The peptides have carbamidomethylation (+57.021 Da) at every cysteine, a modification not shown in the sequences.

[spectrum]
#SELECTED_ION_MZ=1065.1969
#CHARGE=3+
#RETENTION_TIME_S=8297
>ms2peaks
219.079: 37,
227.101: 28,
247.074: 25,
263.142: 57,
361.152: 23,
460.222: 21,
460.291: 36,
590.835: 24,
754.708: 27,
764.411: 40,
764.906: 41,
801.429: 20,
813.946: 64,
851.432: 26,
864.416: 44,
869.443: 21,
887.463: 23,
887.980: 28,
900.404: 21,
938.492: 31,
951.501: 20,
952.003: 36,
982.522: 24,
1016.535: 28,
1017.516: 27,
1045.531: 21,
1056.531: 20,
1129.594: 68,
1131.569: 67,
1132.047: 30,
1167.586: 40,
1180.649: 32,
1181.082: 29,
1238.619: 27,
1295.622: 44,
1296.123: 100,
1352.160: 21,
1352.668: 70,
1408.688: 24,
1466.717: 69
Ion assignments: 263.142: y2; 460.291: b4; 764.411: b15^2+; 813.946: b16^2+; 952.003: b18^2+; 1016.535: b19^2+; 1295.622: b25^2+; 1352.160: b26^2+; 1408.688: b27^2+; 764.906: b15^2+ isotope; 1296.123: b25^2+ isotope
Best match: KFLAPKDKPSGDTAAVFEEGGDVDDLLDMI
Confidence: probable
Alternatives: n/a
Mods: none
Precursor mass error: +4.8 ppm
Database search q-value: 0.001
Source protein: X-ray repair cross-complementing protein 5 (XRCC5, P13010)
Protein's organism: Homo sapiens

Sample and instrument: The study's record names Homo sapiens and Mus musculus. For digestion, trypsin was used. The mass spectrometer used for acquisition was Q Exactive.